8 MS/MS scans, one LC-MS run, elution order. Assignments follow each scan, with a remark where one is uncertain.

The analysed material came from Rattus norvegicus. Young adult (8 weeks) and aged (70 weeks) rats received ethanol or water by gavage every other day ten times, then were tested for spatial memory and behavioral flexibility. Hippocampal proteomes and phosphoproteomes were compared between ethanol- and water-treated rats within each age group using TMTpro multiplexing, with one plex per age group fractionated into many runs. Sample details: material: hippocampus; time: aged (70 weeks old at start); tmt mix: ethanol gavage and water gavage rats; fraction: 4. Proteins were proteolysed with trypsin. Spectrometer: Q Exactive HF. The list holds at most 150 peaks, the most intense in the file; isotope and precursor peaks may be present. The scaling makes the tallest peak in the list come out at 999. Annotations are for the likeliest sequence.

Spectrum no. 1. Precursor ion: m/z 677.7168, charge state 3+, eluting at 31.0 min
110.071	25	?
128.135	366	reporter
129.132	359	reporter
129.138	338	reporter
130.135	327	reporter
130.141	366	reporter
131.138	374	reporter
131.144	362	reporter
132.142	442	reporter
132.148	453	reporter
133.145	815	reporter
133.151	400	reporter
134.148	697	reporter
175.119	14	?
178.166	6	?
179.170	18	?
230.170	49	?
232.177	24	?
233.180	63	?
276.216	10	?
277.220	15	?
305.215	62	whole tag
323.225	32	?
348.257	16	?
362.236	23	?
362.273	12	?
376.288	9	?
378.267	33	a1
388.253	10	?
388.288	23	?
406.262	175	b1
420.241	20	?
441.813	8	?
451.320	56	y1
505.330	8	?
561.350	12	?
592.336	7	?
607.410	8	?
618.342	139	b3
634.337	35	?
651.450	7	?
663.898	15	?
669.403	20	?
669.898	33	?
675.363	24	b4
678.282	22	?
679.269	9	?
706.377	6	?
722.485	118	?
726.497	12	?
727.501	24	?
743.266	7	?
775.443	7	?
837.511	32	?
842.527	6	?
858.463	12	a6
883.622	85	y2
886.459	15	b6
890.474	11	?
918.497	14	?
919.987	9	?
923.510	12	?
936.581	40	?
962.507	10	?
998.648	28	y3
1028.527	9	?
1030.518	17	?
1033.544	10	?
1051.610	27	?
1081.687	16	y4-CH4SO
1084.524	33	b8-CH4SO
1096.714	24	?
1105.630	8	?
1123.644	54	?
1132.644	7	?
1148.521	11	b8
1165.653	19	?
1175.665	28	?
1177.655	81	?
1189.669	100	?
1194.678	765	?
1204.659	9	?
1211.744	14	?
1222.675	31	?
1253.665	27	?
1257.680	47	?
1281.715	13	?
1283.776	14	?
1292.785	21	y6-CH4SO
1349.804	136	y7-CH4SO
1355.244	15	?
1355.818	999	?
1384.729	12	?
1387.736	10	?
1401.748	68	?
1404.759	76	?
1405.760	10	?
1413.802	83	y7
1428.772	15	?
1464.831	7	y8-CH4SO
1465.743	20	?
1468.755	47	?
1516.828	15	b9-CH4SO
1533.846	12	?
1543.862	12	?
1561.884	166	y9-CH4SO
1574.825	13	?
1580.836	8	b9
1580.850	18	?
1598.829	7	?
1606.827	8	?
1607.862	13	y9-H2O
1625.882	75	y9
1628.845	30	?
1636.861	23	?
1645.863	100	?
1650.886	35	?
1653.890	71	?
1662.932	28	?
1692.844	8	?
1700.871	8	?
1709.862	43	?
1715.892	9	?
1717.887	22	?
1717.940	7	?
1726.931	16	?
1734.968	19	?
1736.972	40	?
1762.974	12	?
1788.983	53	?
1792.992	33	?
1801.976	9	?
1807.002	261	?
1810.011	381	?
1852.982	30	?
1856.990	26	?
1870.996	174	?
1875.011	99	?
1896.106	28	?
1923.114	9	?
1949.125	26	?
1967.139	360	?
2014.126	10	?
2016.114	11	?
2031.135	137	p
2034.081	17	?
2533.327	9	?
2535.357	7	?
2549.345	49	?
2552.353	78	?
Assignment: [+304.2071]-TPN[+0.9840]GPNM[+15.9949]DK[+304.2071]K[+304.2071] - 0.85

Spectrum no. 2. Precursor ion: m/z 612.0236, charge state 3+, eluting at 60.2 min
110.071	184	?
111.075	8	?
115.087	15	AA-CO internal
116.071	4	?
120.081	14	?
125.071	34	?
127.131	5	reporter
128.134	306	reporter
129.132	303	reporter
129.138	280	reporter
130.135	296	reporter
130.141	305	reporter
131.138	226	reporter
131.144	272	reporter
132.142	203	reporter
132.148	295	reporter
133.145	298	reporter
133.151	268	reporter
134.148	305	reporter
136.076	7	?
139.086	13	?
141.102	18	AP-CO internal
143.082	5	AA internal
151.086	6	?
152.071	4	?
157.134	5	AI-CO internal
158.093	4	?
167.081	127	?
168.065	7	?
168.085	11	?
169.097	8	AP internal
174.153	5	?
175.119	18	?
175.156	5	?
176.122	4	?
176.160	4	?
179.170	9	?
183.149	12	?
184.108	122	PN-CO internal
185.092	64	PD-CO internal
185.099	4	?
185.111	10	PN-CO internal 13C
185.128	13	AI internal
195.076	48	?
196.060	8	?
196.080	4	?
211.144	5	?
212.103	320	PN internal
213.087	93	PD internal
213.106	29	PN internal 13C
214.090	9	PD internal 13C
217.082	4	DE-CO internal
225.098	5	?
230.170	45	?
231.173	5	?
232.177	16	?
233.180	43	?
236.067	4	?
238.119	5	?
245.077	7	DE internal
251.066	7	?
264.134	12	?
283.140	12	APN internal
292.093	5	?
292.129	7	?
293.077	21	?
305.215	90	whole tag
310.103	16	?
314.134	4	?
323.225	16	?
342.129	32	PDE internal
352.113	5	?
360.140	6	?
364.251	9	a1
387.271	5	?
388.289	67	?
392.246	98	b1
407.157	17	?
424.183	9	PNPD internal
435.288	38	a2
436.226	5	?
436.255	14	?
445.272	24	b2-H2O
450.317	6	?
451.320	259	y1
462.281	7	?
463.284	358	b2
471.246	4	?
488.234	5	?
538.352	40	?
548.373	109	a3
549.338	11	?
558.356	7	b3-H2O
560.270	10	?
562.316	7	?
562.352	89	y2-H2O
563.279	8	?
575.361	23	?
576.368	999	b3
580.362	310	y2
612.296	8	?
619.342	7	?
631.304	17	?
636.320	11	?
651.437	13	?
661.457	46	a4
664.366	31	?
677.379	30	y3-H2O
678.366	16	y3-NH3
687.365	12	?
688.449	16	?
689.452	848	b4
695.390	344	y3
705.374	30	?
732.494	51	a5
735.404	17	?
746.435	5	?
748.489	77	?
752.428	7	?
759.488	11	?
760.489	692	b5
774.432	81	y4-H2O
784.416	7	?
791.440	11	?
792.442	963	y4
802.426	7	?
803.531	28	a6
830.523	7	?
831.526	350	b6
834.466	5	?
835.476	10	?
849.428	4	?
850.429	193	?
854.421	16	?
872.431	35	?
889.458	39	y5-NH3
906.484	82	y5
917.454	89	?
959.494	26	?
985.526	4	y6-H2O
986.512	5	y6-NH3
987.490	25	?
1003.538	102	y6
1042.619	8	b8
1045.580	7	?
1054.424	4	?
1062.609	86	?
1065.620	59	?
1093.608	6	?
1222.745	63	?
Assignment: [+304.2071]-SAILAAPNPDEK[+304.2071] - 0.99

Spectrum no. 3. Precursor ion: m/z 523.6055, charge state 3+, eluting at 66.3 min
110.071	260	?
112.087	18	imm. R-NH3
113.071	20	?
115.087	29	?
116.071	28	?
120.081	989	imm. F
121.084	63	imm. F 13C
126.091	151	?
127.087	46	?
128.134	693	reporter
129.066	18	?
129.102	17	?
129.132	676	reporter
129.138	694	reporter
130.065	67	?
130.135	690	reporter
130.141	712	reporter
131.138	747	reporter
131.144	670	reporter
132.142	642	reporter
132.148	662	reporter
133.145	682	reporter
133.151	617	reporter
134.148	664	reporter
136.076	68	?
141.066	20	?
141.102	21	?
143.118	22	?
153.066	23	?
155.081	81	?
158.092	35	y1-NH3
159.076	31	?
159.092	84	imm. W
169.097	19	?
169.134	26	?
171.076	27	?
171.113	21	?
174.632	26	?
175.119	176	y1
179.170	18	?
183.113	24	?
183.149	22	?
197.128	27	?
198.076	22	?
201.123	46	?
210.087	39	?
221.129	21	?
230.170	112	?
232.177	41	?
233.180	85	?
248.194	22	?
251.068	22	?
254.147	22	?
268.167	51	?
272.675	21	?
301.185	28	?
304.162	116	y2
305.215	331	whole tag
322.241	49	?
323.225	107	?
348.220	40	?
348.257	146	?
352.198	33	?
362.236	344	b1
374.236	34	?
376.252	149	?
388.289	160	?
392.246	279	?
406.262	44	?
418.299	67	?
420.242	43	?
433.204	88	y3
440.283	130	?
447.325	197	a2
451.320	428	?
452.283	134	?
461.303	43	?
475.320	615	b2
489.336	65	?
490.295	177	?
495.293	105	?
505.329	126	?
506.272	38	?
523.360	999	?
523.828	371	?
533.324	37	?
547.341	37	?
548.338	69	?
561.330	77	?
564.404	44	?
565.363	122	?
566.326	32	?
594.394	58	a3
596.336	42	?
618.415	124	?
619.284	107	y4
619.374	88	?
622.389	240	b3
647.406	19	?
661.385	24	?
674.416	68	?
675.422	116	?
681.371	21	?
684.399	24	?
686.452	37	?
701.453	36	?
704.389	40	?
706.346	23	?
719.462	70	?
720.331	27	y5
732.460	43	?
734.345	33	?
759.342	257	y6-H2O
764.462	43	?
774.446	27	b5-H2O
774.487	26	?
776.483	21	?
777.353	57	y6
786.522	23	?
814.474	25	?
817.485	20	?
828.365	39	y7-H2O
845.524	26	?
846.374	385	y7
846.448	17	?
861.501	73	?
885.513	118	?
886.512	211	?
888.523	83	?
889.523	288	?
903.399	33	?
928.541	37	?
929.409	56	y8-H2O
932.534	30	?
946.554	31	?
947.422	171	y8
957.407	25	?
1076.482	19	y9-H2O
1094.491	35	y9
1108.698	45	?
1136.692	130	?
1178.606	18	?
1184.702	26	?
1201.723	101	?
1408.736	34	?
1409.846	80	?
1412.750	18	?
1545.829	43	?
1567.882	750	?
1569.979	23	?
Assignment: [+304.2071]-GIFTS[-18.0106]GTWEER - 0.90

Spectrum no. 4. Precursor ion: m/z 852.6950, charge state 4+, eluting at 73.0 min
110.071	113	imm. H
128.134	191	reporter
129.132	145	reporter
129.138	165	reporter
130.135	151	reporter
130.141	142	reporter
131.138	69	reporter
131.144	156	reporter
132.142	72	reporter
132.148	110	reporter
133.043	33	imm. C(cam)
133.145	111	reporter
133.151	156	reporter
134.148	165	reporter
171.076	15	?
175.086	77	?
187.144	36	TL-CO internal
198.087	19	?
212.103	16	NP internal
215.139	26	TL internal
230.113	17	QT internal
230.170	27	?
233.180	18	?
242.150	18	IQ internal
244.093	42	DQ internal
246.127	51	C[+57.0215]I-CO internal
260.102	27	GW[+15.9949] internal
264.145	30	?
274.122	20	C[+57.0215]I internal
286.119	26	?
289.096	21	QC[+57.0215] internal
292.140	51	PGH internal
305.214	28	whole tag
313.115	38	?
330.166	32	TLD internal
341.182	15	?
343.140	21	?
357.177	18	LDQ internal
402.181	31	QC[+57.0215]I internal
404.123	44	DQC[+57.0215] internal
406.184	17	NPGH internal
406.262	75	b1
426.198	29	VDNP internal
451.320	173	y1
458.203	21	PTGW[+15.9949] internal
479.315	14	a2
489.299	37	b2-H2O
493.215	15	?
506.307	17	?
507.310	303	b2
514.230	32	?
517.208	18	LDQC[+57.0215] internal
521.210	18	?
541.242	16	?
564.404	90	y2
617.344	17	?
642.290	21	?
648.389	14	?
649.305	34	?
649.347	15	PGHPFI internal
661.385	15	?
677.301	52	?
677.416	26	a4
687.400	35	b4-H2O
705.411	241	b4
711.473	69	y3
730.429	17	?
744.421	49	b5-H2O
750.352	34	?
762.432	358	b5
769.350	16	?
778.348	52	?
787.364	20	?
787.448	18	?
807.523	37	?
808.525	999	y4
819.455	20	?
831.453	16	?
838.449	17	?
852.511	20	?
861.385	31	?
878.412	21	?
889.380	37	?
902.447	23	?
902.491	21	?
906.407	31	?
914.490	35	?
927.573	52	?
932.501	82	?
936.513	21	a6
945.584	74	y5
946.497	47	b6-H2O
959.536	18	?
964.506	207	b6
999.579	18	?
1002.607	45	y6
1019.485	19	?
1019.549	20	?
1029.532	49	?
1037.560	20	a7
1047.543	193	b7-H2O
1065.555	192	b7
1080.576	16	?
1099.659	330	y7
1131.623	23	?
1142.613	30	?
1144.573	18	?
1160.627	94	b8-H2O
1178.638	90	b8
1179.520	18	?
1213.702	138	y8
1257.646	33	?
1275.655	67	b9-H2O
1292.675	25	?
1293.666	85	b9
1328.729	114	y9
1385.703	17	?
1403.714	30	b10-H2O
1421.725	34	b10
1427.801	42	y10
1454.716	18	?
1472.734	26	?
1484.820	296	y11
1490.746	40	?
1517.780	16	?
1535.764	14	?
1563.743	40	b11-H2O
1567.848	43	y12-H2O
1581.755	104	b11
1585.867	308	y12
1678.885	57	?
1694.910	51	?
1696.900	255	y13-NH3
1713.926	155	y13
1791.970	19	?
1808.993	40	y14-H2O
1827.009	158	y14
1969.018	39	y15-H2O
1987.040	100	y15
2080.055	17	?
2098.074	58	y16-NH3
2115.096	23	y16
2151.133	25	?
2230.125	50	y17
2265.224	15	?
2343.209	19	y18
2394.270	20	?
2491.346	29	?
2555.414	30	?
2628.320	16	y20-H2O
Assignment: [+304.2071]-TTPTGW[+15.9949]TLDQC[+57.0215]IQTGVDNPGHPFIK[+304.2071] - 0.90

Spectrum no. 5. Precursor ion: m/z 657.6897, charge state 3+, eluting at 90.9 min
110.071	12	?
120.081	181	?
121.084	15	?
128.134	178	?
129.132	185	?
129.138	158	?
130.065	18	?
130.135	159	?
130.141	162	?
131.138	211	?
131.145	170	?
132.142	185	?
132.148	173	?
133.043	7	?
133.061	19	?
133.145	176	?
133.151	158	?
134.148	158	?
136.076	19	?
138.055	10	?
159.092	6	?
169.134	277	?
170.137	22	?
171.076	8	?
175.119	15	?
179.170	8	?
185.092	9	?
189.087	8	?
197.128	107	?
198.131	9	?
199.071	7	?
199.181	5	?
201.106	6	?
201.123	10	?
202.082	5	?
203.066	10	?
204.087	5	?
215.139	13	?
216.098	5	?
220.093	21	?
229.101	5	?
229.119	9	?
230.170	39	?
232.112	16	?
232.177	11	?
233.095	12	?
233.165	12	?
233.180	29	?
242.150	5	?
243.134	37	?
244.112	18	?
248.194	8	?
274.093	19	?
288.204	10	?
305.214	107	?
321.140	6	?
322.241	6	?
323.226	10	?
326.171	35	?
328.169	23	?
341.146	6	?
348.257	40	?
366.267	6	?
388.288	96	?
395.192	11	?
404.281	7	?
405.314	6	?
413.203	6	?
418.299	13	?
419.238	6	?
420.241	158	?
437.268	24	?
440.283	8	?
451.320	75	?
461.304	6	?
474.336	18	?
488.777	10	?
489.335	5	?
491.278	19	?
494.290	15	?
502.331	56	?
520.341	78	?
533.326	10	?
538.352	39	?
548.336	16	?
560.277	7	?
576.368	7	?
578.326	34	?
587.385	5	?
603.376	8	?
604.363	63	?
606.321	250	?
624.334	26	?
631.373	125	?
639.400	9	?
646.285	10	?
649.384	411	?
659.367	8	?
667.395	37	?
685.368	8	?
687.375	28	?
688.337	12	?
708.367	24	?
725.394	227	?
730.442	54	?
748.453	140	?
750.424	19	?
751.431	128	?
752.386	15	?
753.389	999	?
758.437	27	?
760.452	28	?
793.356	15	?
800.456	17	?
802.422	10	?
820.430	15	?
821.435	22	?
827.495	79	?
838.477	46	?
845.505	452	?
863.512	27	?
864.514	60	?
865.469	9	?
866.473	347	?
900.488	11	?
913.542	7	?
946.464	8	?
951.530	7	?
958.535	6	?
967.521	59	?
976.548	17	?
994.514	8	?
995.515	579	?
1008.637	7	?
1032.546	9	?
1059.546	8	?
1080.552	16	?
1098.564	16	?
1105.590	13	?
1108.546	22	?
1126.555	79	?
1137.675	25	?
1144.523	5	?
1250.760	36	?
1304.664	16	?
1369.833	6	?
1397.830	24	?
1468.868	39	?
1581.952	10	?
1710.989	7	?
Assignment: no peptide assigned

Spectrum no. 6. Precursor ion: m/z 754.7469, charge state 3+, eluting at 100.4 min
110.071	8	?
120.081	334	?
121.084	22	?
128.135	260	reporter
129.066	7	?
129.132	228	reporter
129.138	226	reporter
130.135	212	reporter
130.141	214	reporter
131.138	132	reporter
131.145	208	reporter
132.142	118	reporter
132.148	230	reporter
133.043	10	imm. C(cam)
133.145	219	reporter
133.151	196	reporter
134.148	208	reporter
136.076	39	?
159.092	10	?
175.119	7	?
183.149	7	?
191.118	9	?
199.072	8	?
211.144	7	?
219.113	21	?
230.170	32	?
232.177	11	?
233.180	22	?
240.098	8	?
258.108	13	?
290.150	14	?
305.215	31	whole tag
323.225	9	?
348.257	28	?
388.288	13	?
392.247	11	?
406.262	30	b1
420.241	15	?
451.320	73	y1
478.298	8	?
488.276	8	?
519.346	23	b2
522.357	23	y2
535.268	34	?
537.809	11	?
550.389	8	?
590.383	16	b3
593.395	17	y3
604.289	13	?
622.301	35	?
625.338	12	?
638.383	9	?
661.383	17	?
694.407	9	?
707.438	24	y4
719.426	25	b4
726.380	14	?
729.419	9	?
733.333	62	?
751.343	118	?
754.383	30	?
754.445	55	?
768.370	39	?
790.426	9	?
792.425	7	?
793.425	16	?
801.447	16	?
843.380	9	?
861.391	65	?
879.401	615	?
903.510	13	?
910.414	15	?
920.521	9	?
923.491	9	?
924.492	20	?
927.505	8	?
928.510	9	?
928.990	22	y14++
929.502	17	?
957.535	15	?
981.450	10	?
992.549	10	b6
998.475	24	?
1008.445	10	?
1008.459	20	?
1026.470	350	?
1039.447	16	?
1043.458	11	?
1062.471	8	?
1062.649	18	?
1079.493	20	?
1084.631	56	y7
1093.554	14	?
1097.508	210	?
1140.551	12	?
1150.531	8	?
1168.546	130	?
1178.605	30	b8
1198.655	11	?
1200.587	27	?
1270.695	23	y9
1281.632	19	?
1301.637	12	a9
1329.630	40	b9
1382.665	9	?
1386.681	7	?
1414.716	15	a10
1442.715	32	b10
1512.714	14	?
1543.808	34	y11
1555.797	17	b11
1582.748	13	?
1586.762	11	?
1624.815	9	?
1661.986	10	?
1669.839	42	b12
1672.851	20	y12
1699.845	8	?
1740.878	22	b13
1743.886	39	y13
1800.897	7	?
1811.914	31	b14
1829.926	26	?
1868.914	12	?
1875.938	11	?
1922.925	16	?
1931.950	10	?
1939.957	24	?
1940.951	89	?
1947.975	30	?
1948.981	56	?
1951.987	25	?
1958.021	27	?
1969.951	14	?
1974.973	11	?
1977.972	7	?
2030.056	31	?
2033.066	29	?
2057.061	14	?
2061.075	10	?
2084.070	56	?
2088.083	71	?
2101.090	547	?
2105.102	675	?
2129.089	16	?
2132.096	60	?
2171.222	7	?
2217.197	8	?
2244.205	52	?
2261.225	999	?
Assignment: [+304.2071]-TIAEC[+57.0215]LADELINAAK[+304.2071] with a sodium ion in place of a proton (+21.982 Da); the site is not settled - 0.40

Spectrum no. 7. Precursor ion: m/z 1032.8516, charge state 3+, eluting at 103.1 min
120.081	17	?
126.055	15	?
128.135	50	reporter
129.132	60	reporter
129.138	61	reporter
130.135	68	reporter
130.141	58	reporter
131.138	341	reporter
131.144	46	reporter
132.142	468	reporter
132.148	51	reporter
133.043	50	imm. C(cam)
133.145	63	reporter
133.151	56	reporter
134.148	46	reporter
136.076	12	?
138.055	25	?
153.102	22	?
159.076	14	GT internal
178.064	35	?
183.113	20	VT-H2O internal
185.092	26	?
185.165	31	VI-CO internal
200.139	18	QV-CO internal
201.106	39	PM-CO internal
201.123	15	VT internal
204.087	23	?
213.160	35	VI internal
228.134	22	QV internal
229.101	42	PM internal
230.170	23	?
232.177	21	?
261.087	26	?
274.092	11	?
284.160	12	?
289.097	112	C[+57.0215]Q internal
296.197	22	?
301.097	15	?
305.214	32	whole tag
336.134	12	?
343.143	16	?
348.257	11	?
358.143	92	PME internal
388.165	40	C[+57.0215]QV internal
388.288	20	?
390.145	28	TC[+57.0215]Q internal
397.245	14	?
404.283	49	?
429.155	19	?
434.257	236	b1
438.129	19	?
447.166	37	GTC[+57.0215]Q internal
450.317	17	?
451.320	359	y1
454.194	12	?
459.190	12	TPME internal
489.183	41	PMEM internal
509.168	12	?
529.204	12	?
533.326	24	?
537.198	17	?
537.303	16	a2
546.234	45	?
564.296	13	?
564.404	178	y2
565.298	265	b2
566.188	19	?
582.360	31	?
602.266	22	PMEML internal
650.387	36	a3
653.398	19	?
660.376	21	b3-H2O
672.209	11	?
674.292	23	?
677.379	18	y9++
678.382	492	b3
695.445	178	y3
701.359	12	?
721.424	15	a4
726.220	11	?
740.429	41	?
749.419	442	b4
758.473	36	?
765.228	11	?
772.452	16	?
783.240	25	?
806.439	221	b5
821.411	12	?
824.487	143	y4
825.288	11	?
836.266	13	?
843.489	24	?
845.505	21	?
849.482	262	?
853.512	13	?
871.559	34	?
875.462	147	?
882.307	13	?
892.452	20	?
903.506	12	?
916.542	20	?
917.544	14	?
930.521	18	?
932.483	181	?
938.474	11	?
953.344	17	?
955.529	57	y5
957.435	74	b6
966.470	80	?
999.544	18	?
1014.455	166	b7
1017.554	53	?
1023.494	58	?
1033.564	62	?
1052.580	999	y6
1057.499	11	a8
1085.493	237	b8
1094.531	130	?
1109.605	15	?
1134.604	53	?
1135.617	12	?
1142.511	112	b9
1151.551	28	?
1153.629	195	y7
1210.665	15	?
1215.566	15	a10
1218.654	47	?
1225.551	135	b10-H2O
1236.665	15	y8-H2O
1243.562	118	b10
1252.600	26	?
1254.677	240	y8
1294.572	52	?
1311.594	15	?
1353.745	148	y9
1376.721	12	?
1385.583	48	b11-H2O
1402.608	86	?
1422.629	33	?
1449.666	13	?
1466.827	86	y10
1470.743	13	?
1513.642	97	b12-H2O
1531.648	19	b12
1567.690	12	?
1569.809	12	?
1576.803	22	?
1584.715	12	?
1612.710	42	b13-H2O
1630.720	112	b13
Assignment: [+304.2071]-EMLAGC[+47.9847]GAGTC[+57.0215]QVIVTTPMEMLK[+304.2071] - 0.90

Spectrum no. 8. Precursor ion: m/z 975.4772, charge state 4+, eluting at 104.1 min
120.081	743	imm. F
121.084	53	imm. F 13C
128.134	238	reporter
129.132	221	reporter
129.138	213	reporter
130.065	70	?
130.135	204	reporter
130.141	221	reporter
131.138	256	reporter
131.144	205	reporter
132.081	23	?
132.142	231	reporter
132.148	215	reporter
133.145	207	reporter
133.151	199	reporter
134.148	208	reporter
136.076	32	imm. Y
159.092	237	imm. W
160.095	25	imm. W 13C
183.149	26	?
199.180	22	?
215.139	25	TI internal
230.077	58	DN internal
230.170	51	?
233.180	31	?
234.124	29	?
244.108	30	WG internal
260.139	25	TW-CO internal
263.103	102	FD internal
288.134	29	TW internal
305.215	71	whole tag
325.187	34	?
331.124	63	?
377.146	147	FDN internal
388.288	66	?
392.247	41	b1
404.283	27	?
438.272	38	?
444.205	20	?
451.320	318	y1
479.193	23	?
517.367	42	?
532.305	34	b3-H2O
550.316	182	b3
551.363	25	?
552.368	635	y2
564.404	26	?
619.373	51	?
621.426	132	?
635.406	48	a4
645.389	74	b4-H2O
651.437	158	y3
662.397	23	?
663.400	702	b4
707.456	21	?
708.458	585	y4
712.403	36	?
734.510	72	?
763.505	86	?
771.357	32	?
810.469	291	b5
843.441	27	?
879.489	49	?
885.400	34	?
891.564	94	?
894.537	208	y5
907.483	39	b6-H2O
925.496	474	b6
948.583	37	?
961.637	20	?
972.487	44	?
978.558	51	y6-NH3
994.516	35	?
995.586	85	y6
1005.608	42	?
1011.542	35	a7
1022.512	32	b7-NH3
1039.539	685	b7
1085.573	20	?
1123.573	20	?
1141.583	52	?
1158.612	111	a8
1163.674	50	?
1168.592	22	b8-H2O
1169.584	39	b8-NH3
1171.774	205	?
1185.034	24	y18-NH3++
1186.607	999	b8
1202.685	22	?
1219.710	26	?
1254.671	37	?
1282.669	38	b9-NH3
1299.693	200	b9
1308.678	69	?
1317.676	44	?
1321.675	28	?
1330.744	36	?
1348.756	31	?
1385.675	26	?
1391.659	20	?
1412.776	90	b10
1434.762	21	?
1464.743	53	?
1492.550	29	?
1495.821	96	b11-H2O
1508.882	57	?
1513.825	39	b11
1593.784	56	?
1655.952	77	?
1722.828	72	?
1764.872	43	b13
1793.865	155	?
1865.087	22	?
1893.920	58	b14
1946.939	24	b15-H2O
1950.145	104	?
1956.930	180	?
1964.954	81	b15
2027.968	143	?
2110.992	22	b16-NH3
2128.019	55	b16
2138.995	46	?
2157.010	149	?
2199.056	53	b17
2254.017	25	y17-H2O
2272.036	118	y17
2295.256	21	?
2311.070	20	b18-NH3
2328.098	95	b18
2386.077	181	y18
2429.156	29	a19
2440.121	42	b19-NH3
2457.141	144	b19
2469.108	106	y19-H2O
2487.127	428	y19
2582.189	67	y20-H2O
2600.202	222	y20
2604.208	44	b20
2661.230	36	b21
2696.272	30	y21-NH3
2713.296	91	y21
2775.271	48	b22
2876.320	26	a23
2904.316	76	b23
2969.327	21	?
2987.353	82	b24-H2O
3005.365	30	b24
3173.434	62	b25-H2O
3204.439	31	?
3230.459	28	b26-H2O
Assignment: [+304.2071]-SGTIFDNFLITNDEAYAEEFGNETWGVTK[+304.2071] plus a sodium ion in place of a proton (+21.982 Da), site not determined - 0.90